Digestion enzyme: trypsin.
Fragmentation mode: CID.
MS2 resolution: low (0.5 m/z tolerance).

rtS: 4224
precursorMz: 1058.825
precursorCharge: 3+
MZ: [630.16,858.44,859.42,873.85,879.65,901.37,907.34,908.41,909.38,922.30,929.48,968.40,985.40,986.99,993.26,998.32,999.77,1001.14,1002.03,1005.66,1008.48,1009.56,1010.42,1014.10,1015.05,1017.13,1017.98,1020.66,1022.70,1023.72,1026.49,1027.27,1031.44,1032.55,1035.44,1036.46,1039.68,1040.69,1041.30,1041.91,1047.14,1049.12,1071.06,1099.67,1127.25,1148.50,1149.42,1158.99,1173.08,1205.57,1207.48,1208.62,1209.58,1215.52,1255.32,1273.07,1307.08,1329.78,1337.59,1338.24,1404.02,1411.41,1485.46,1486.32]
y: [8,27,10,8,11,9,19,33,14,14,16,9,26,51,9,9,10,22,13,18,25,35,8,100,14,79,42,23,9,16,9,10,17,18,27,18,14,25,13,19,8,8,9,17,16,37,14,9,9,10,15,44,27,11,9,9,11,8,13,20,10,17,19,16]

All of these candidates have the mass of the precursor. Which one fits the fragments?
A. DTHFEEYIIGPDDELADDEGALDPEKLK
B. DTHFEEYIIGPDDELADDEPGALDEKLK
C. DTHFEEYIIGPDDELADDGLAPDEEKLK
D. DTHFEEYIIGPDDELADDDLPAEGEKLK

C
Ion matches (b and y): 15 for A, 17 for B, 19 for C and 15 for D.

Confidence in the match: 99%
Assigned peaks: {"630.16": "b5", "858.44": "y7", "859.42": "y7 13C", "879.65": "y16++", "922.30": "b7", "929.48": "y8", "985.40": "y18++", "986.99": "y26+++", "1014.10": "y19++", "1035.44": "b8", "1036.46": "b8 13C", "1099.67": "y10", "1127.25": "y21++", "1148.50": "b9", "1149.42": "b9 13C", "1158.99": "b21++", "1205.57": "b10", "1207.48": "b22++", "1208.62": "y22++", "1273.07": "y23++", "1329.78": "y12 or b24++", "1337.59": "y24++", "1411.41": "y25++"}